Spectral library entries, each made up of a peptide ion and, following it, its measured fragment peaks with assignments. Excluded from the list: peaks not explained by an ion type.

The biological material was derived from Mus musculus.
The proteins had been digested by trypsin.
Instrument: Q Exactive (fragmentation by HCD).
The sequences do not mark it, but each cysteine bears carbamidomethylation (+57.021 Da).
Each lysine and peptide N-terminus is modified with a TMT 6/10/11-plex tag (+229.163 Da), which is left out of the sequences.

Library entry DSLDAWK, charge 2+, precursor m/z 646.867
	m/z:230.170; height:999; annotation:intact tag
	m/z:345.197; height:268; annotation:b(1)
	m/z:376.276; height:443; annotation:y(1)
	m/z:404.234; height:100; annotation:a(2)
	m/z:432.230; height:179; annotation:b(2)
	m/z:517.319; height:89; annotation:a(3)
	m/z:545.314; height:178; annotation:b(3)
	m/z:562.356; height:136; annotation:y(2)
	m/z:633.393; height:404; annotation:y(3)
	m/z:660.340; height:671; annotation:b(4)
	m/z:731.377; height:185; annotation:b(5)
	m/z:748.417; height:60; annotation:y(4)
	m/z:889.463; height:69; annotation:a(6)
	m/z:917.461; height:57; annotation:b(6)
	m/z:948.535; height:92; annotation:y(6)
ID confidence: 0.99

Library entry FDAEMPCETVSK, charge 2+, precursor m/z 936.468
	m/z:102.055; height:23; annotation:immonium E
	m/z:120.081; height:27; annotation:immonium F
	m/z:230.170; height:999; annotation:intact tag
	m/z:258.090; height:50; annotation:internal-PC
	m/z:349.244; height:75; annotation:a(1)
	m/z:376.276; height:223; annotation:y(1)
	m/z:377.239; height:52; annotation:b(1)
	m/z:463.309; height:190; annotation:y(2)
	m/z:492.266; height:347; annotation:b(2)
	m/z:562.378; height:27; annotation:y(3)
	m/z:563.303; height:119; annotation:b(3)
	m/z:663.425; height:28; annotation:y(4)
	m/z:664.349; height:103; annotation:a(4)
	m/z:692.346; height:355; annotation:b(4)
	m/z:795.389; height:53; annotation:a(5)
	m/z:823.383; height:96; annotation:b(5)
	m/z:1049.554; height:117; annotation:y(7)
	m/z:1050.558; height:117; annotation:y(7) 13C
ID confidence: 0.99